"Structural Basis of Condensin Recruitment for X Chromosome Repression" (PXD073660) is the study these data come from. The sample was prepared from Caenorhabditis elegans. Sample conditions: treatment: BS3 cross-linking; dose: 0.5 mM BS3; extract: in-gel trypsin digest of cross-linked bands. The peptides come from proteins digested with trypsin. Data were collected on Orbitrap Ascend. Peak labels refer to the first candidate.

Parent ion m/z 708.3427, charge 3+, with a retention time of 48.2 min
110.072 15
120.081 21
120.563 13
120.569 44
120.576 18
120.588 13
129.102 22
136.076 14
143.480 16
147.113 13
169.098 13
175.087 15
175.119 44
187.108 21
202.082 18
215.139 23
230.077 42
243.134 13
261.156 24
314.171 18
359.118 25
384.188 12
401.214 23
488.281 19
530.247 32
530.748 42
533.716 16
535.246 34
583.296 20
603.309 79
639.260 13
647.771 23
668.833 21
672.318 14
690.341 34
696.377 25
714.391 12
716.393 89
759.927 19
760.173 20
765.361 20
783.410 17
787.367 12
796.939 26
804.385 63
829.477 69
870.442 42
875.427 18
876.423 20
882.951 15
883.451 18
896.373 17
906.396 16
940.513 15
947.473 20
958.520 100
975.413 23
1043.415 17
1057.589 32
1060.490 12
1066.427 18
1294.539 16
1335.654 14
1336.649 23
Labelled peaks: 120.081 is immonium F | 129.102 is y_1-18 | 147.113 is y_1 | 202.082 is a_2 | 215.139 is int. EL-28 | 230.077 is b_2 | 243.134 is int. EL | 261.156 is y_2 | 359.118 is b_3 | 401.214 is int. K[Carbamidomethyl]SQ | 488.281 is y_4 | 533.716 is b_8^2 | 603.309 is y_5 | 639.260 is b_10-17^2 | 647.771 is b_10^2 | 716.393 is y_6 | 829.477 is y_7 | 882.951 is y_14^2 | 883.451 is y_14^2+i | 906.396 is b_7 | 940.513 is y_8-18 | 947.473 is y_15^2 | 958.520 is y_8 | 1057.589 is y_9 | 1066.427 is b_8 | 1294.539 is b_10
Potential peptides: {"NDEFK[Carbamidomethyl]SQC[Carbamidomethyl]VELIDNINK": "more likely than not"}